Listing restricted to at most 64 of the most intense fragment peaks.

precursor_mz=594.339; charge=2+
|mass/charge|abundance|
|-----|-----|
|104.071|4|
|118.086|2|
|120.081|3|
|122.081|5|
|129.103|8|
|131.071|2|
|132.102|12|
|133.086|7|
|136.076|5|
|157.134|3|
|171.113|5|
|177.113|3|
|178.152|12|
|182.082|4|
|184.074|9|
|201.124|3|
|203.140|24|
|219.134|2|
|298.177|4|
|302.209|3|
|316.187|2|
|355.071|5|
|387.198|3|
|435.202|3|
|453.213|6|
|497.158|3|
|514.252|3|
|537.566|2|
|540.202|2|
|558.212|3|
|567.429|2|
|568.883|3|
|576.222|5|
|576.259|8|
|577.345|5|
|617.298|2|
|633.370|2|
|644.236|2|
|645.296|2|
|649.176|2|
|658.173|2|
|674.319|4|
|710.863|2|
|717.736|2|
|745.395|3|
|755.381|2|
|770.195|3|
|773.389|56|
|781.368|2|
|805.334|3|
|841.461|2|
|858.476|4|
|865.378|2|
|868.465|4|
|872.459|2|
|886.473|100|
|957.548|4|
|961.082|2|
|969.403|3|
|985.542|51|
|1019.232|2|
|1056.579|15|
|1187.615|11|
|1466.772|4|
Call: KMLDEGVIVAL
Est. probability: 99%
Molecular formula: C53H94N12O16S; Calculated mass: 1186.6631 Da; Explained intensity: 62%; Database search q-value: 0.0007; Source protein: Probable imidazolonepropionase (AMDHD1, Q96NU7); Organism: Homo sapiens; Order not shown by the fragments: K1-E5
Annotated peaks: y1 at 132.102, internal-VA at 171.113, y2 at 203.140, y3 at 302.209, b7²⁺ at 387.198, b5 at 617.298, b6 at 674.319, a7 at 745.395, b7-H2O at 755.381, b7 at 773.389, a8 at 858.476, b8-H2O at 868.465, b8 at 886.473, a9 at 957.548, b9 at 985.542, b10 at 1056.579

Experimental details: In terms of species, the sample is from Homo sapiens. The sample: strain: HCT116; material: colon cancer cells. Undigested sample; no protease applied. Recorded on Orbitrap Fusion Lumos.